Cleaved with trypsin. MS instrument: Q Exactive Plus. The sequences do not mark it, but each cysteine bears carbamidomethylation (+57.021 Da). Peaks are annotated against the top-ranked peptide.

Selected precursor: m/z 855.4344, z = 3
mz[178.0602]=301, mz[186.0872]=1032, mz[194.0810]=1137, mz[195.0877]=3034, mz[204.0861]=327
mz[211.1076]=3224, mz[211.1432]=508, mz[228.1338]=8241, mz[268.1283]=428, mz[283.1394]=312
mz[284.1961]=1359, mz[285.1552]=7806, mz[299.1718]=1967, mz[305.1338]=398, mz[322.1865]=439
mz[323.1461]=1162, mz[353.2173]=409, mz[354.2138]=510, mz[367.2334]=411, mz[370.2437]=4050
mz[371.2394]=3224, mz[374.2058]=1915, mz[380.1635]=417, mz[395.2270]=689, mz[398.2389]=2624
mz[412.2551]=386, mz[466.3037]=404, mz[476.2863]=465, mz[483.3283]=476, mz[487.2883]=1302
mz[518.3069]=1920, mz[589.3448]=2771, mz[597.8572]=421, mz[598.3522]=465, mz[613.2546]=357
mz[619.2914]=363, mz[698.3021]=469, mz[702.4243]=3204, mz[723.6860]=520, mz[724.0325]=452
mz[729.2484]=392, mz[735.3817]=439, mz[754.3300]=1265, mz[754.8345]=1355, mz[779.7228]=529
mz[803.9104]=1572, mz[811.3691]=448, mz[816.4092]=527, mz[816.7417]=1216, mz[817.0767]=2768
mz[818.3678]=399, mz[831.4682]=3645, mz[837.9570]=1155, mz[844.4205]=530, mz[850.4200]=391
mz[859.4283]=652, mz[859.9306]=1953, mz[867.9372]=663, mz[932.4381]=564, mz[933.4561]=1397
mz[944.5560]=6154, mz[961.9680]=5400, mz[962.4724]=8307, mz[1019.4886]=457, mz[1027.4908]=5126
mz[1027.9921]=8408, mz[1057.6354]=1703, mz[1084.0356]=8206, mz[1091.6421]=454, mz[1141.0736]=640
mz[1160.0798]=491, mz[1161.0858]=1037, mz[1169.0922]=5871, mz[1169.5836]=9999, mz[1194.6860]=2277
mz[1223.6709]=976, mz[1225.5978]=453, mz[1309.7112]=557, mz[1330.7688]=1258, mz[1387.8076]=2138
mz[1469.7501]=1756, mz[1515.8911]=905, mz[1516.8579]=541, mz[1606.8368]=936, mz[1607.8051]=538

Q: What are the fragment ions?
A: y(3) (371.2394) | y(4) (518.3069) | y(5) (589.3448) | y(6) (702.4243) | y(7) (831.4682) | y(8) (944.5560) | y(9) (1057.6354) | y(10) (1194.6860) | y(10)²⁺ (597.8572) | y(11) (1309.7112) | y(12) (1469.7501) | y(12)²⁺ (735.3817) | y(13)²⁺ (803.9104) | y(14)²⁺ (867.9372) | y(15)²⁺ (933.4561) | y(16)²⁺ (961.9680) | y(17)²⁺ (1027.4908) | y(18)²⁺ (1084.0356) | y(20)²⁺ (1169.0922) | y(20)³⁺ (779.7228) | b(2) (228.1338) | b(3) (285.1552) | b(4) (398.2389) | b(13)²⁺ (754.3300) | y(3)-NH3 (354.2138) | y(14)-NH3²⁺ (859.4283) | y(20)-H2O²⁺ (1160.0798) | b(2)-NH3 (211.1076) | b(3)-NH3 (268.1283) | b(11)-H2O²⁺ (619.2914) | a(4) (370.2437) | int. QG (186.0872) | int. GIL (284.1961) | int. QGI (299.1718) | int. QGIL (412.2551) | b(13)²⁺ 13C (754.8345) | y(16)²⁺ 13C (962.4724) | y(17)²⁺ 13C (1027.9921) | y(20)²⁺ 13C (1169.5836)

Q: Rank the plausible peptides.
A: VQGILMGMQHCDHIIEIAFPVR
Estimated probability: 99%
Lower-ranked matches: n/a